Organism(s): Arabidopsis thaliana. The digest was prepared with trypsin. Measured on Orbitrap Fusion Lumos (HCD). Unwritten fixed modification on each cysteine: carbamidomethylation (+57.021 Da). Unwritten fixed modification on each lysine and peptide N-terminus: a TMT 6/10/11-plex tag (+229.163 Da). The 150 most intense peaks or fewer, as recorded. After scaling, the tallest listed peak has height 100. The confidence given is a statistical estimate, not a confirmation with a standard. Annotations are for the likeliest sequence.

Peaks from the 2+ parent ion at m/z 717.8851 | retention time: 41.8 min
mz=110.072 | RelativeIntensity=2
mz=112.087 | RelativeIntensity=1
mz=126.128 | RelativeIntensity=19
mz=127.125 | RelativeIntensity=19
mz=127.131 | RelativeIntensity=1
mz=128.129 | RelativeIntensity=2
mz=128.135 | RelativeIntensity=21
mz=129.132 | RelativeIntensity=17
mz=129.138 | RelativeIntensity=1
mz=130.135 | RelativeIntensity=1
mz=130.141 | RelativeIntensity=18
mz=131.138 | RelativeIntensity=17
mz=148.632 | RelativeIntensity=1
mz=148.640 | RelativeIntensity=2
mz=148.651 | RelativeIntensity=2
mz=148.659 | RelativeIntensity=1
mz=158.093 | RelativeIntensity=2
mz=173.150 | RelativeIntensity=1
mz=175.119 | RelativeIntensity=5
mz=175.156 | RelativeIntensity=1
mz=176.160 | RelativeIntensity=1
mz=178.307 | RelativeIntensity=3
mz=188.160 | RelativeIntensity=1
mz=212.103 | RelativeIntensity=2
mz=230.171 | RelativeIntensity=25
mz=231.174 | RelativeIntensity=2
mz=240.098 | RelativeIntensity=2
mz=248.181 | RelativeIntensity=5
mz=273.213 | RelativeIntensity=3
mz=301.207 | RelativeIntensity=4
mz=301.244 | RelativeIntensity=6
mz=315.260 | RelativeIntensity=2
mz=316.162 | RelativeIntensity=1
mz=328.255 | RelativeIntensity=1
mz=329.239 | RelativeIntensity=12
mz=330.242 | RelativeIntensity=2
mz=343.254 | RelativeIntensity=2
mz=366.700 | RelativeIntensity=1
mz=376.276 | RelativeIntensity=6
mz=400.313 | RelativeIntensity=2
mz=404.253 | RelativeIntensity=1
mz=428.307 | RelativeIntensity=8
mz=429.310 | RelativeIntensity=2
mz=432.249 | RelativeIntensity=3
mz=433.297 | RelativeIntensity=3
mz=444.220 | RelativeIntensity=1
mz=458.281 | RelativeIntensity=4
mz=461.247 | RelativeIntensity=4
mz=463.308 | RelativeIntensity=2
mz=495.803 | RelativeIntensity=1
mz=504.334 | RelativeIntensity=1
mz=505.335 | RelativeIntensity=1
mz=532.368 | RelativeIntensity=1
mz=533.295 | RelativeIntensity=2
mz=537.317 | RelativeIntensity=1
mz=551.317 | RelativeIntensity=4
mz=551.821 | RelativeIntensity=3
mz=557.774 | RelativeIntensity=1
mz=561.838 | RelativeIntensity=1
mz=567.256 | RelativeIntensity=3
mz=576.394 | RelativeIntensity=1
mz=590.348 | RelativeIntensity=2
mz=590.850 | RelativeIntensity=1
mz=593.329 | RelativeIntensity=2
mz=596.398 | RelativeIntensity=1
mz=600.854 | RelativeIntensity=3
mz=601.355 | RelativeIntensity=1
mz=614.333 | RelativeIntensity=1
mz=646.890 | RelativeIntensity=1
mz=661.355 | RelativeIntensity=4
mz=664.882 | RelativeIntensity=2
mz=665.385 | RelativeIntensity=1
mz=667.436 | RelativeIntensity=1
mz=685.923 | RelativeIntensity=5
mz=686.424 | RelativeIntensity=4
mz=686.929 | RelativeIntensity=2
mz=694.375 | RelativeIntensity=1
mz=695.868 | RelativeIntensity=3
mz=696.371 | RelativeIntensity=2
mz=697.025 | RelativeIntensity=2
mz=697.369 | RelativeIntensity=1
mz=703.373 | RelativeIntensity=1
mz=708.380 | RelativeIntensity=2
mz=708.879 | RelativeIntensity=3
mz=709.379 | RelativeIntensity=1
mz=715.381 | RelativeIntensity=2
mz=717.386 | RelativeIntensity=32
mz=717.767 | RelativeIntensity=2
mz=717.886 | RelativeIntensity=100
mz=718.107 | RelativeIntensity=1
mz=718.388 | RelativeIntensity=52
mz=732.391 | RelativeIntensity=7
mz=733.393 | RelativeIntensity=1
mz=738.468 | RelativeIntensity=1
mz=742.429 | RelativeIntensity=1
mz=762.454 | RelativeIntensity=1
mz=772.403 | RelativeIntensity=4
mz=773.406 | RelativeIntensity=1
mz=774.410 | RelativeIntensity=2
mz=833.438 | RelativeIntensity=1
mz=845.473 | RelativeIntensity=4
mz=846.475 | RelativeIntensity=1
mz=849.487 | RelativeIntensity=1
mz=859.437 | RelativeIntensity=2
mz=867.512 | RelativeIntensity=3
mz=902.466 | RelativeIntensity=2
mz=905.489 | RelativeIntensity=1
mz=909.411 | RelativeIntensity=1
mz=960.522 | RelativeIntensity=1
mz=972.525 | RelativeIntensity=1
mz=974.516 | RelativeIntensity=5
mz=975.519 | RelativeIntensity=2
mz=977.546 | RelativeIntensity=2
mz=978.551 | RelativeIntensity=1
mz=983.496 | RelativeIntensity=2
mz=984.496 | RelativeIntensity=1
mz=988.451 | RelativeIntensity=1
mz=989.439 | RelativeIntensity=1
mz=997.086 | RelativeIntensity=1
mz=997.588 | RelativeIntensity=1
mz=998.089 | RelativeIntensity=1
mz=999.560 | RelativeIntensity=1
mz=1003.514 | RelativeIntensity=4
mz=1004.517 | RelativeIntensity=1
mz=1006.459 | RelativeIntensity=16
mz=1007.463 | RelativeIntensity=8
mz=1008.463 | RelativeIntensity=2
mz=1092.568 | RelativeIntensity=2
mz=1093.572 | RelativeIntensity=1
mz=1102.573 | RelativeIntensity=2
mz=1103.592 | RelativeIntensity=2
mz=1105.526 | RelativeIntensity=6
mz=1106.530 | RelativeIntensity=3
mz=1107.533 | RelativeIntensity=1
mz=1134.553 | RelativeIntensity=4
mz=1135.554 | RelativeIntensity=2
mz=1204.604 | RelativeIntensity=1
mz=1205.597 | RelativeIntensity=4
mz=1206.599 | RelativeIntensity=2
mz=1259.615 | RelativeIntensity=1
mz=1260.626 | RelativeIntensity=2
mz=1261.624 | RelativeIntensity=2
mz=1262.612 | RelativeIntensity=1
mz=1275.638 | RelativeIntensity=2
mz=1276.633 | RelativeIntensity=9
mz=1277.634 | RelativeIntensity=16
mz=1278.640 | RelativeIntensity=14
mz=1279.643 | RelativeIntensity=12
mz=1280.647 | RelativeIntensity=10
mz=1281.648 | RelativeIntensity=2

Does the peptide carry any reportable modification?
The answer is no.

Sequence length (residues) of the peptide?
It has 11 residues.

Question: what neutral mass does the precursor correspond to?
1433.756 Da, calculated as (m/z − 1.00728) × 2.

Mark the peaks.
717.89 (p++); 718.39 (p++ isotope); 230.17 (tag ion); 128.14 (reporter ion); 126.13 (reporter ion); 127.13 (reporter ion); 130.14 (reporter ion); 129.13 (reporter ion); 131.14 (reporter ion); 732.39 (b5+); 175.12 (y1+); 974.52 (b7+); 301.21 (b1+); 1134.55 (y10+); 845.47 (b6+); 1003.51 (y9+); 661.36 (b4+); 461.25 (y4+); 708.88 (p-H2O++); 273.21 (a1+); 432.25 (b2+); 902.47 (y8+); 158.09 (y1-NH3+); 774.41 (y7+); 975.52 (b7+ isotope); 231.17 (tag ion isotope); 533.30 (b3+); 1135.55 (y10+ isotope); 1102.57 (b8+); 128.13 (reporter ion); 709.38 (p-H2O++ isotope); 129.14 (reporter ion); 130.14 (reporter ion); 127.13 (reporter ion); 1004.52 (y9+ isotope); 733.39 (b5+ isotope); 444.22 (y4-NH3+); 703.37 (y6+); 846.48 (b6+ isotope); 112.09 (imm R-NH3); 404.25 (a2+); 316.16 (y3-NH3+)

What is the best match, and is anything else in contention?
{"AMTQALEQTGR": "99%"}
Further peaks fit a co-eluting peptide: VVPAAAEMSSSR, charge 2, m/z 717.39; its peaks: 428.31 (b2+); 567.26 (y5+); 596.40 (b4+); 667.44 (b5+); 738.47 (b6+); 867.51 (b7+); 909.41 (y9+); 1006.46 (y10+); 1105.53 (y11+)